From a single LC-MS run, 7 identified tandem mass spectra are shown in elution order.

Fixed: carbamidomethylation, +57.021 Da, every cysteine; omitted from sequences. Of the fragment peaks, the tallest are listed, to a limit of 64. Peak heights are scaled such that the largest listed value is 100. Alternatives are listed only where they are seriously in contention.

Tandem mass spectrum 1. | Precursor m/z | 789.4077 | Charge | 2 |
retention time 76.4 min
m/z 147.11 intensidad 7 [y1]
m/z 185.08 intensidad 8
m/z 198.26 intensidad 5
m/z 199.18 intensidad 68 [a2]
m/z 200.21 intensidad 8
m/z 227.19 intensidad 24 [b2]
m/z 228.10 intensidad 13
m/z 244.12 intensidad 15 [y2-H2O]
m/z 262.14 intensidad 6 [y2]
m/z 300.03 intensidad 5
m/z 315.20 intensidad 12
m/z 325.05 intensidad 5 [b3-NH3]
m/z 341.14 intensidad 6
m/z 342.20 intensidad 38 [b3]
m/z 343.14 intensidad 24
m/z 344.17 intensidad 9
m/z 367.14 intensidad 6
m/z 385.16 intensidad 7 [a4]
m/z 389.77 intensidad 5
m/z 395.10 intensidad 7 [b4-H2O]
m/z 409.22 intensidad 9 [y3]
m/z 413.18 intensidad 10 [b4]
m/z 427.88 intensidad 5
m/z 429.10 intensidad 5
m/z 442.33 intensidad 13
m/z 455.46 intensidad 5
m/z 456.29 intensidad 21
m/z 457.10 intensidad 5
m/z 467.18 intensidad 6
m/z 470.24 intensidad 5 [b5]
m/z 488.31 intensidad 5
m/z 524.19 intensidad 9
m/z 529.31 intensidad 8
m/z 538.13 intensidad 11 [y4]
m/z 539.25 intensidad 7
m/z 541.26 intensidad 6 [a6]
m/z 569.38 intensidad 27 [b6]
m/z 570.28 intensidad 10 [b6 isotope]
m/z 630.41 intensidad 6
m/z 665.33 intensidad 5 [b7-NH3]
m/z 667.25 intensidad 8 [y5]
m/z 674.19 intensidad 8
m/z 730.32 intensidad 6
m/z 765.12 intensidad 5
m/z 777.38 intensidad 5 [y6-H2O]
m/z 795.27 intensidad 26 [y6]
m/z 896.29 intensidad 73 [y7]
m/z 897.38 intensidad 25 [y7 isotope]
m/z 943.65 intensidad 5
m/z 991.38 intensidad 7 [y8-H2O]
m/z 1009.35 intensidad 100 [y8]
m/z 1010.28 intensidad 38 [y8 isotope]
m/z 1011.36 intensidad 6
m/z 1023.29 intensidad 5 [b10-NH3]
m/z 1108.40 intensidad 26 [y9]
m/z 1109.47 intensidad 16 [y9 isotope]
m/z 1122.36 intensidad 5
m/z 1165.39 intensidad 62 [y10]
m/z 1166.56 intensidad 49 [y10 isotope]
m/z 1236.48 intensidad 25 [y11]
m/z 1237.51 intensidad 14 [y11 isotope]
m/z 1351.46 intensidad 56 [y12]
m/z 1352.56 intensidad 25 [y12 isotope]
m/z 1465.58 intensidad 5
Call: LLDAGVITQEEFDK
Probability: 0.99
Theoretical neutral mass: 1576.7985 Da | Precursor mass error: +1.5 ppm | Explained intensity: 78% | Precursor neutral mass: 1576.801 Da | Residues whose order the peaks leave open: none

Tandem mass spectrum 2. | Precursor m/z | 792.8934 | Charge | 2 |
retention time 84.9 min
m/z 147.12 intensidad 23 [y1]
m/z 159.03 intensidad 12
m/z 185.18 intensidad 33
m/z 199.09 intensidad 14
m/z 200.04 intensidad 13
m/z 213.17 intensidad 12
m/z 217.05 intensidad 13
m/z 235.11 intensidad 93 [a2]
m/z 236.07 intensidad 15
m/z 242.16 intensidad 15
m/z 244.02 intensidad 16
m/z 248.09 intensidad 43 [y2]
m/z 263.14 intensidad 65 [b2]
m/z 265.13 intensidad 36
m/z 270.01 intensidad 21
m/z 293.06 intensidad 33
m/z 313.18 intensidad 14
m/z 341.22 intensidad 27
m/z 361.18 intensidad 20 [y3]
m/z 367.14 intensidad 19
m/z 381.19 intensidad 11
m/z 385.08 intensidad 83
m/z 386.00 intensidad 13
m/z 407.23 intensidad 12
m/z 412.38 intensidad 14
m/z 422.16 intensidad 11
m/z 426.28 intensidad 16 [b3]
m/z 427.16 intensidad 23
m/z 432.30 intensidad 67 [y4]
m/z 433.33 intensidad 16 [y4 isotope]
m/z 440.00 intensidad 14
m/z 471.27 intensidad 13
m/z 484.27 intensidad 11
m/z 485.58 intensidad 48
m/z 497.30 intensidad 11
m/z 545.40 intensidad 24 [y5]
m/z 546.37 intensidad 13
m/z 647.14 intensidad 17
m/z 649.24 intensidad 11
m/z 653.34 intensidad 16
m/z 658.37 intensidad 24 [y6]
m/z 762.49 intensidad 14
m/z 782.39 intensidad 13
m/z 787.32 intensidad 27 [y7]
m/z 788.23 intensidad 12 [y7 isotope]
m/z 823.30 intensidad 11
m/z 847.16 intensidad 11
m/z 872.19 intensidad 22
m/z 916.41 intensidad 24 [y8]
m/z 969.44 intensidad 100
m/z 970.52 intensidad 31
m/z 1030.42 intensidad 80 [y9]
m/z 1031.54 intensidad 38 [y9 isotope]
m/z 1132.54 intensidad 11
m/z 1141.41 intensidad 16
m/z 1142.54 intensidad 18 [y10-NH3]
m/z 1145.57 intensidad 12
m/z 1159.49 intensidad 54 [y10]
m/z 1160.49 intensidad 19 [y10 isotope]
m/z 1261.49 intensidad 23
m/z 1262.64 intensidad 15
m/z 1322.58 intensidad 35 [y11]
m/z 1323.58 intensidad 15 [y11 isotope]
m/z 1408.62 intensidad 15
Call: DFYENEELIAITK
Probability: 0.99
Theoretical neutral mass: 1583.7719 Da | Precursor mass error: +0.2 ppm | Explained intensity: 44% | Precursor neutral mass: 1583.772 Da | Residues whose order the peaks leave open: D1-F2

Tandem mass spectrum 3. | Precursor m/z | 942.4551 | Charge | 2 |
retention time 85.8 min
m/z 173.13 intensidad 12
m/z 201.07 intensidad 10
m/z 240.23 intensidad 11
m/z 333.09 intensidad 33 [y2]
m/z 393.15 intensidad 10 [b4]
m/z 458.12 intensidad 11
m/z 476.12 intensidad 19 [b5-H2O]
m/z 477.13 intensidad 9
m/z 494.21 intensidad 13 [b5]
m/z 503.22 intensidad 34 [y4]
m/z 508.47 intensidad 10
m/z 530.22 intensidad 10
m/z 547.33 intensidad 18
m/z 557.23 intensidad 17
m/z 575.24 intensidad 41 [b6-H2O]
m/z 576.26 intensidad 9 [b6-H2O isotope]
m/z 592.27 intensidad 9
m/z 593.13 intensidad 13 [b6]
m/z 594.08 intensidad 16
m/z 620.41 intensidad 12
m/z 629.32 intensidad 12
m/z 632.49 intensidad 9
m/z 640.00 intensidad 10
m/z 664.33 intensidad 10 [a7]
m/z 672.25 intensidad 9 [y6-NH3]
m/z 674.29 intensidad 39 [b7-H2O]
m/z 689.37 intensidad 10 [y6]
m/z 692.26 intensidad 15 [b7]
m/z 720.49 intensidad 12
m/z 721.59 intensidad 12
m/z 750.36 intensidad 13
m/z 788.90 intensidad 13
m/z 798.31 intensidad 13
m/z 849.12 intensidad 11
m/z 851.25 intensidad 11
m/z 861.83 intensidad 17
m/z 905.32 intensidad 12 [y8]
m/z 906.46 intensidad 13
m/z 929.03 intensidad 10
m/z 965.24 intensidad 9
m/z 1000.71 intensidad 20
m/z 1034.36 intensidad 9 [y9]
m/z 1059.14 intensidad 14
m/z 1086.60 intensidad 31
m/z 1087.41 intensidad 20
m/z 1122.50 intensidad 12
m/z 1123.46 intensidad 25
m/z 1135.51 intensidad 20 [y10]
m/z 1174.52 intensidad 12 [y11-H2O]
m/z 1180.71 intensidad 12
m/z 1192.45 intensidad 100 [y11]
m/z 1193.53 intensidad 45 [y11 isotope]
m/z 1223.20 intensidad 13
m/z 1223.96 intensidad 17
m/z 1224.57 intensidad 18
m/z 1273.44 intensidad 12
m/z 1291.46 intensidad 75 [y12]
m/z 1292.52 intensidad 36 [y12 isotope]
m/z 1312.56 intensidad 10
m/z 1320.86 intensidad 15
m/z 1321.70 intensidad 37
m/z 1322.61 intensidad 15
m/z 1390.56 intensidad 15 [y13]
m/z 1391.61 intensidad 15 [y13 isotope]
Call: DGYGTVVGTESESVGIKW
Probability: 0.99
Theoretical neutral mass: 1882.8949 Da | Precursor mass error: +0.4 ppm | Explained intensity: 51% | Precursor neutral mass: 1882.896 Da | Residues whose order the peaks leave open: D1-G4, S11-E12, S13-V14, G15-I16, K17-W18

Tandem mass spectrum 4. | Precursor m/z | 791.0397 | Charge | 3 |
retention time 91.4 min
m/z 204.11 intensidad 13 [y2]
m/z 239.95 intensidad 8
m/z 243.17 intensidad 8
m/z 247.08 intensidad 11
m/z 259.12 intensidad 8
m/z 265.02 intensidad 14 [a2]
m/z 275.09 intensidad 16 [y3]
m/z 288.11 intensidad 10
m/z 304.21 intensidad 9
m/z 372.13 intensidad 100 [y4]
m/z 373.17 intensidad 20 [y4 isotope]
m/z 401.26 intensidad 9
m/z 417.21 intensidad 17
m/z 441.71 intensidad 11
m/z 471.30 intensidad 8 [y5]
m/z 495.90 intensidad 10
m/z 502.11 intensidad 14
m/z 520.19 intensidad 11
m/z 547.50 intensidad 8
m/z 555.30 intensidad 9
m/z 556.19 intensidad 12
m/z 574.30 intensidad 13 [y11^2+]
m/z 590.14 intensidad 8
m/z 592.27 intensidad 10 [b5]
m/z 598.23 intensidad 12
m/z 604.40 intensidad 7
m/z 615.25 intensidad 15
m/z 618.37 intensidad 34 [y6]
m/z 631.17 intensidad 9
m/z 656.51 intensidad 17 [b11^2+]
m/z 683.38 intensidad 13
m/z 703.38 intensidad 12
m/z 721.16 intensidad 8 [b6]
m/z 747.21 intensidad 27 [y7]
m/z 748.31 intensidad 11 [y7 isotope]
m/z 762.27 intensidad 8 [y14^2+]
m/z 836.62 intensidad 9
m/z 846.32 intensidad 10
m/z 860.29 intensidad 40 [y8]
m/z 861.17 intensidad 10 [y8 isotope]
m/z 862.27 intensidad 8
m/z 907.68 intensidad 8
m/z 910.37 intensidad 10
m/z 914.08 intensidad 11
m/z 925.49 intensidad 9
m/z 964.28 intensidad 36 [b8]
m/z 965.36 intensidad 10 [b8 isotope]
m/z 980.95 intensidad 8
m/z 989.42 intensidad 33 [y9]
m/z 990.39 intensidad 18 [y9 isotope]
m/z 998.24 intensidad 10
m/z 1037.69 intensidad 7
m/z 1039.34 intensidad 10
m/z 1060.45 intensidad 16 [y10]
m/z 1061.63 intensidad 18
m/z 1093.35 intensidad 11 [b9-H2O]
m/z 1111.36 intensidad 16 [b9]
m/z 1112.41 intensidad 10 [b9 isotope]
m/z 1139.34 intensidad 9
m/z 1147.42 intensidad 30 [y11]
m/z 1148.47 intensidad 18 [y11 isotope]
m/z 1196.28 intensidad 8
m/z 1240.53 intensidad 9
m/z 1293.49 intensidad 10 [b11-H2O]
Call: EYGIEEQDFLSAEIEM(+15.99)VPAGK
Probability: 0.99
Theoretical neutral mass: 2370.0937 Da | Precursor mass error: +1.5 ppm | Explained intensity: 60% | Precursor neutral mass: 2370.097 Da | Residues whose order the peaks leave open: E1-E5, G20-K21

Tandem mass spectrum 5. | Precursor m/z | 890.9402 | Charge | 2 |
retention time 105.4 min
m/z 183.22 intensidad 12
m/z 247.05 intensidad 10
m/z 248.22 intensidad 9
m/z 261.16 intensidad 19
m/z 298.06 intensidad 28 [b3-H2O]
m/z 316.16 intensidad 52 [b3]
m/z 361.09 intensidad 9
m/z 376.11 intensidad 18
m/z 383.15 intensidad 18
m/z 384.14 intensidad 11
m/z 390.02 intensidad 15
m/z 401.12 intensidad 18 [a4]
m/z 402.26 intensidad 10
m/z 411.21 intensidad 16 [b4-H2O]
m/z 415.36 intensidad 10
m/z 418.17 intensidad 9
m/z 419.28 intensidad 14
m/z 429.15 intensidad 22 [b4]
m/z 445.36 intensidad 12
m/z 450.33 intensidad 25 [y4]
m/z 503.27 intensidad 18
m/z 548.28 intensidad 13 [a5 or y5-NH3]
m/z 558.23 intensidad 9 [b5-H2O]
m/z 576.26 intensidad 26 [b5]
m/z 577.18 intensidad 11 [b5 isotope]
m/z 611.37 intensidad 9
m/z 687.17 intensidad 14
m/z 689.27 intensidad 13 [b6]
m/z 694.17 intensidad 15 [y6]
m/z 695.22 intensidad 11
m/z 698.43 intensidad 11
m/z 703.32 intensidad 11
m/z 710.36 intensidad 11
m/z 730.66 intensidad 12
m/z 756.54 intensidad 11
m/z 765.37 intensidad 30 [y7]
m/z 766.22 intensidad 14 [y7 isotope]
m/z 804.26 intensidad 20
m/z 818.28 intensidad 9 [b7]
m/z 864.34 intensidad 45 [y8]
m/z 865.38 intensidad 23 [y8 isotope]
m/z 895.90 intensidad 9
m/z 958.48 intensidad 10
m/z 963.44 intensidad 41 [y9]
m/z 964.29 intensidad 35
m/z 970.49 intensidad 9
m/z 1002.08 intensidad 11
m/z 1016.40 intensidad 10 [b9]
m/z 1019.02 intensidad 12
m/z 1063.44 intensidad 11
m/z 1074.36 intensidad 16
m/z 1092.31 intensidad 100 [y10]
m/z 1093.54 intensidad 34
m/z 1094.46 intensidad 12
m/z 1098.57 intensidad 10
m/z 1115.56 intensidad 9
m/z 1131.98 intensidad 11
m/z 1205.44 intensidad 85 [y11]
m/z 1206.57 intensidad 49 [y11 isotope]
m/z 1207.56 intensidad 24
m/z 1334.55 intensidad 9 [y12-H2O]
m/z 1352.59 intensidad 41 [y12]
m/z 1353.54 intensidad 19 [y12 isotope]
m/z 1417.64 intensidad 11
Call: EADLFIEVVAEDMATK
Probability: 0.99
Theoretical neutral mass: 1779.8601 Da | Precursor mass error: +3.2 ppm | Explained intensity: 58% | Precursor neutral mass: 1779.866 Da | Residues whose order the peaks leave open: E1-D3, E11-D12, M13-K16

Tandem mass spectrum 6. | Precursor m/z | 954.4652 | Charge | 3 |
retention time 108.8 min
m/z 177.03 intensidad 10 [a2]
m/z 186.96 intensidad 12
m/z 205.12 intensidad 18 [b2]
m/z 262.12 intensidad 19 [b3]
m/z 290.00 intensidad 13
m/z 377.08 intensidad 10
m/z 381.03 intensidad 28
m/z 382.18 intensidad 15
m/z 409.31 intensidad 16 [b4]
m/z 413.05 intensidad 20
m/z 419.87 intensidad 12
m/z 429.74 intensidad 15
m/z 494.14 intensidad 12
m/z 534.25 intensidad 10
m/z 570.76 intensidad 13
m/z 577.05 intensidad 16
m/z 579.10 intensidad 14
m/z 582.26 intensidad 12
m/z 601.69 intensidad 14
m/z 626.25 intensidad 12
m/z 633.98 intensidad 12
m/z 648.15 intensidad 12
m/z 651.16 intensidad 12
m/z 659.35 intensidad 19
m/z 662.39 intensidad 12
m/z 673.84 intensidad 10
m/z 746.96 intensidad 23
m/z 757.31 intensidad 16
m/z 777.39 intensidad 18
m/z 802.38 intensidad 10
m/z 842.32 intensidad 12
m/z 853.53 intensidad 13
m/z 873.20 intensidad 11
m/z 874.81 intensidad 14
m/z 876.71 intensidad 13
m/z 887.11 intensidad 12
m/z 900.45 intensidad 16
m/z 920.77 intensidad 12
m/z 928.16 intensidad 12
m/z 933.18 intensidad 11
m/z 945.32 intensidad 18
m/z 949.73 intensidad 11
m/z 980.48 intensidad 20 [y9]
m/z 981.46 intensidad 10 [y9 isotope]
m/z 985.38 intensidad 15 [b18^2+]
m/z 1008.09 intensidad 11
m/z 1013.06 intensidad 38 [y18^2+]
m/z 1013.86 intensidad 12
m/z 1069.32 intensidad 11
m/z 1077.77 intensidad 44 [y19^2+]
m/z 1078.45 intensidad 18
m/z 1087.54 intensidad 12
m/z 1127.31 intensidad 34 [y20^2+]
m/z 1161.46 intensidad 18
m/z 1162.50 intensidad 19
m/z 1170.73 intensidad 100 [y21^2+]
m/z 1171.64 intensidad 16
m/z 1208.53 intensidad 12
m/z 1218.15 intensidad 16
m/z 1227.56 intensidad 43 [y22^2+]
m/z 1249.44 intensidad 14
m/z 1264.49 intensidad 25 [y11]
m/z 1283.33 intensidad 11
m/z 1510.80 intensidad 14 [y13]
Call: GFGFISVEGENDVFVHFSAIQTEGFK
Probability: 0.90
Theoretical neutral mass: 2860.3708 Da | Precursor mass error: +1.0 ppm | Explained intensity: 37% | Precursor neutral mass: 2860.374 Da | Residues whose order the peaks leave open: G1-F2, G9-V13, F14-V15, H16-F17, A19-K26

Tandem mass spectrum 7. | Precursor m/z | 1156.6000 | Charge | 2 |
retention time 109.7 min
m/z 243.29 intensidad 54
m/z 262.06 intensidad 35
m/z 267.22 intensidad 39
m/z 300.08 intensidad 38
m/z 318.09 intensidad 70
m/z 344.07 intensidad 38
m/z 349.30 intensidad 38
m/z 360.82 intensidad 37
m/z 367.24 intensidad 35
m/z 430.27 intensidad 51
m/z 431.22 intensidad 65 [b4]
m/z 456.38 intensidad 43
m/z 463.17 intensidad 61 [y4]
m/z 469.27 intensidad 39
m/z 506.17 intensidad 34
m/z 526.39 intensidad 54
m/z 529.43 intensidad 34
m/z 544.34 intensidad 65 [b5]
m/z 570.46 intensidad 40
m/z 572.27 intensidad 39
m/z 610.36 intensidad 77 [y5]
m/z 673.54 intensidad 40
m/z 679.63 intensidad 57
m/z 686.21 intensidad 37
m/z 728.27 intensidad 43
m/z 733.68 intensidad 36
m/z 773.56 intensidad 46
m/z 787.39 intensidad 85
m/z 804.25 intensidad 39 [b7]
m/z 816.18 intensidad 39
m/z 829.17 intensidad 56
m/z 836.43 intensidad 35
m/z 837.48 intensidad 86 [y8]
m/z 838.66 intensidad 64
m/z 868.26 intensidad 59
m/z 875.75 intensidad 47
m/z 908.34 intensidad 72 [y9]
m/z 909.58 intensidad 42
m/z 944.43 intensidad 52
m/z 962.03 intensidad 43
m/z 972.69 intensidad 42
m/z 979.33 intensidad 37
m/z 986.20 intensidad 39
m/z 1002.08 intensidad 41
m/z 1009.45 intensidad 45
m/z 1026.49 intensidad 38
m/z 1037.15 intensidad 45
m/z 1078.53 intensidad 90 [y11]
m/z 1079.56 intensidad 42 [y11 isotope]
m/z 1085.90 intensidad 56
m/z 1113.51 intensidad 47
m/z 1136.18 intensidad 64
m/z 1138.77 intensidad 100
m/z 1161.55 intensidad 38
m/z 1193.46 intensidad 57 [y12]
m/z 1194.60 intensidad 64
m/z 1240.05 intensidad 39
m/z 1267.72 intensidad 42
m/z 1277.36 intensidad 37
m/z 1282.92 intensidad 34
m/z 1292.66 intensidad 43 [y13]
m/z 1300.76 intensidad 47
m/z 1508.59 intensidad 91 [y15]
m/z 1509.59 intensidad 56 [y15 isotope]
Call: LDMAILFSEVDAVAAGVFTTNK
Probability: 0.90
Theoretical neutral mass: 2311.1770 Da | Precursor mass error: +3.7 ppm | Explained intensity: 26% | Precursor neutral mass: 2311.185 Da | Residues whose order the peaks leave open: L1-A4, L6-F7, S8-E9, A12-V13, A15-V17, T19-K22

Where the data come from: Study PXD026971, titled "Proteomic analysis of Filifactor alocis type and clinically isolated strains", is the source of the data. Derived from Filifactor alocis. The study compares the whole proteomes of a Filifactor alocis reference strain and nine clinical oral isolates by label-free quantification, in triplicate cultures per strain. Strains carrying the RTX toxin gene ftxA are compared with strains lacking it. Sample details: material: cells; medium: fastidious anaerobe agar; time: 3 days; extract: tryptic digest (PreOmics iST). Protease used: trypsin. Acquired on Orbitrap Fusion with HCD. Fragment m/z values are accurate only to about 0.5.